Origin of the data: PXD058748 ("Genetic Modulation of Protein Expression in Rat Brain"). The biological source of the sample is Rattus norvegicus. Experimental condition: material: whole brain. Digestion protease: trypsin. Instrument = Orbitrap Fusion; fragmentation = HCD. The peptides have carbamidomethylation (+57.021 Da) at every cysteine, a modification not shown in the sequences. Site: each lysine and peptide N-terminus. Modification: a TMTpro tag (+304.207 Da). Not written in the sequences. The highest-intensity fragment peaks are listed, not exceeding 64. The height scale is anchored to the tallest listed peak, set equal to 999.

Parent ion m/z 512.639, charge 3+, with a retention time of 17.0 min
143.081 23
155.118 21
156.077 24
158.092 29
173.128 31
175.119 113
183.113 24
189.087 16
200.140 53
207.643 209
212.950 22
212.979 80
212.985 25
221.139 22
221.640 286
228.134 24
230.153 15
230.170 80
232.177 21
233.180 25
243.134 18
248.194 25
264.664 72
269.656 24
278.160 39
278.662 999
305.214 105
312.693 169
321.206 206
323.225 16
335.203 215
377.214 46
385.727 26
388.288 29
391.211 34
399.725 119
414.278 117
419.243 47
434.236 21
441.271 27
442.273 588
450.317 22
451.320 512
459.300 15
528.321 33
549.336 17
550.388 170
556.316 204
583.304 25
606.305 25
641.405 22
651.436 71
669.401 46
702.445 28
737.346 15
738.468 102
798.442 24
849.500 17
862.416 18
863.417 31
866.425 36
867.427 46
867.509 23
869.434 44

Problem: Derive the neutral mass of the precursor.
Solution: Taking the proton mass 1.00728 off the m/z and then multiplying by 3 gives 1534.895 Da.

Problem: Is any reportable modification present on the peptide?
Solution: No modifications to list.

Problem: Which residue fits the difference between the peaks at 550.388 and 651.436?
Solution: The separation is 101.048, consistent with threonine (T) at residue mass 101.048.

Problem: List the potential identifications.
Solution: {"HNLESTVK": "99%"}

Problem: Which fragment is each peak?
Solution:
189.087 → int ST
200.140 → int NL-CO
221.640 → b1++
228.134 → int NL
243.134 → int LE
269.656 → b2-H2O++
278.662 → b2++
305.214 → whole tag
335.203 → b3++
391.211 → b4-NH3++
399.725 → b4++
414.278 → a1
434.236 → b5-H2O++
442.273 → b1
451.320 → y1
528.321 → a2
550.388 → y2
556.316 → b2
641.405 → a3
651.436 → y3
669.401 → b3
738.468 → y4
798.442 → b4
849.500 → y5-H2O
867.509 → y5

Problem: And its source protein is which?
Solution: RING-type E3 ubiquitin transferase (Dzip3, D4A1V8), residues 841 to 848.

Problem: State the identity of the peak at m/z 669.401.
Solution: The annotation at m/z 669.401 is b3, which stands for the first 3 residues (HNL), charge 1+.